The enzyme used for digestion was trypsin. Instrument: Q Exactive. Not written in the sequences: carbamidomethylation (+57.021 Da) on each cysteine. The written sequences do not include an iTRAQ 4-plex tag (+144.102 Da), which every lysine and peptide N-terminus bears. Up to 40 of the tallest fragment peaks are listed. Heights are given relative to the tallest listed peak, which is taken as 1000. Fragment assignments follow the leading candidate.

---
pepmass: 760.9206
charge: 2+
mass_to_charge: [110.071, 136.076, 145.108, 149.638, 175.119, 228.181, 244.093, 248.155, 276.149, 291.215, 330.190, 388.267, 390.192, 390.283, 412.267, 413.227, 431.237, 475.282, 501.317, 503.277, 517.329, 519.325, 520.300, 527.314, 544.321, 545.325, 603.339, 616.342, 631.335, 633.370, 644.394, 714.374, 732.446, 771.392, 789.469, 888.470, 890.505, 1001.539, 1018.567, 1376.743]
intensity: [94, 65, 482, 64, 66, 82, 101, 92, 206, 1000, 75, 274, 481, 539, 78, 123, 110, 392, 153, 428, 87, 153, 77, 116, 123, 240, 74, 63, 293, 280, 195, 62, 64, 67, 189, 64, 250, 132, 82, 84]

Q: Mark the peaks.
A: [(291.215, "y(1)"), (390.283, "y(2)"), (145.108, "tag ion"), (390.192, "b(2)"), (503.277, "b(3)"), (475.282, "a(3)"), (631.335, "b(4)"), (633.370, "y(4)"), (890.505, "y(7)"), (276.149, "b(1)"), (501.317, "y(3)-H2O"), (519.325, "y(3)"), (1001.539, "y(8)-NH3"), (244.093, "internal NE"), (248.155, "a(1)"), (1018.567, "y(8)"), (603.339, "a(4)"), (771.392, "b(6)-H2O"), (888.470, "b(7)"), (616.342, "y(4)-NH3"), (714.374, "b(5)-H2O")]

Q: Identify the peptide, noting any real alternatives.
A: MNLQTGVNEVK, confident, 99%